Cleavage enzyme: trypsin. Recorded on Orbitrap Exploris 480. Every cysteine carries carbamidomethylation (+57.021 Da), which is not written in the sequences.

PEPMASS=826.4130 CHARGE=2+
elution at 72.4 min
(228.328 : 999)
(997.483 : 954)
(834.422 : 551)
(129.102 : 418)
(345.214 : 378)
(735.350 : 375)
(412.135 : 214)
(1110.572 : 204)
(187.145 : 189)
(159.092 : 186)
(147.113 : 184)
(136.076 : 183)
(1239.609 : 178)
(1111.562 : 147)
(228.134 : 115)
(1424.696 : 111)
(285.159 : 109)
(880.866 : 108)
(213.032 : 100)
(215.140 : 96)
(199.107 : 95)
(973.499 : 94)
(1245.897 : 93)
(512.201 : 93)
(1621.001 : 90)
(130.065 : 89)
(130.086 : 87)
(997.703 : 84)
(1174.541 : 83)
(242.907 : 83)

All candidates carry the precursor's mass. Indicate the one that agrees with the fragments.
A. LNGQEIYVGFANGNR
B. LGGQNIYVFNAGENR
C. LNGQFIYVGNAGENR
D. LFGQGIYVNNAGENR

Option A, LNGQEIYVGFANGNR. b and y ions matched in the spectrum: 8 for A, 2 for B, 4 for C and 0 for D.

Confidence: very high
Fragment assignments: 136.076 (imm Y), 228.134 (b2), 285.159 (b3), 735.350 (y7), 834.422 (y8), 997.483 (y9), 1110.572 (y10), 1239.609 (y11), 1424.696 (y13)